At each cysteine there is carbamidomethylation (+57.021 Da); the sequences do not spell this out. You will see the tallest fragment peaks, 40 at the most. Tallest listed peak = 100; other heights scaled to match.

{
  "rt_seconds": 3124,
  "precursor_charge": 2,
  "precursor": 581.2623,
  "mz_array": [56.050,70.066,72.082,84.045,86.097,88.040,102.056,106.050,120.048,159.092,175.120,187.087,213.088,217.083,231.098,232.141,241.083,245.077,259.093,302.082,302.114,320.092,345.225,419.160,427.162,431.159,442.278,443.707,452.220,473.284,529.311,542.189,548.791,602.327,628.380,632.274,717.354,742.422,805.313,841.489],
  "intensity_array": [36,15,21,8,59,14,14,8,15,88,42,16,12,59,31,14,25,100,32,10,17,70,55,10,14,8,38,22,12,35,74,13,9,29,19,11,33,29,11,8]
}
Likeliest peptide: EEWDEQGIR [99%]
Formula: C49H72N14O19
Calculated mass: 1160.5098 Da
Error: +0.2 ppm
Share of listed intensity explained: 63%
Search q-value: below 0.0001
From protein: Actin binding protein (CNAG_04196, J9VRR4)
Position in protein: 373-381
Order taken from the database: G7-I8
Fragment assignments:
m/z 245.077: internal-DE
m/z 159.092: imm. W
m/z 217.083: internal-DE-CO
m/z 86.097: imm. L/I
m/z 345.225: y3
m/z 175.120: y1
m/z 473.284: y4
m/z 717.354: y6
m/z 259.093: b2
m/z 231.098: a2
m/z 602.327: y5
m/z 241.083: b2-H2O
m/z 443.707: y7-NH3^2
m/z 302.114: internal-WD
m/z 88.040: imm. D
m/z 102.056: a1
m/z 427.162: b3-H2O
m/z 542.189: b4-H2O
m/z 452.220: y7^2
m/z 84.045: imm. E-H2O
m/z 431.159: internal-EWD

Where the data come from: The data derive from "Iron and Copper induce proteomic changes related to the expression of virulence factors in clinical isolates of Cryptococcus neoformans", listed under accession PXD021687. Organism(s): Cryptococcus neoformans VNI. Conditions of this sample: strain: clinical isolate 2807 (VNI); material: cytoplasmic protein extract of yeast cells; medium: minimal medium. The sample was digested using trypsin. Measurements were performed with Q Exactive HF as the instrument.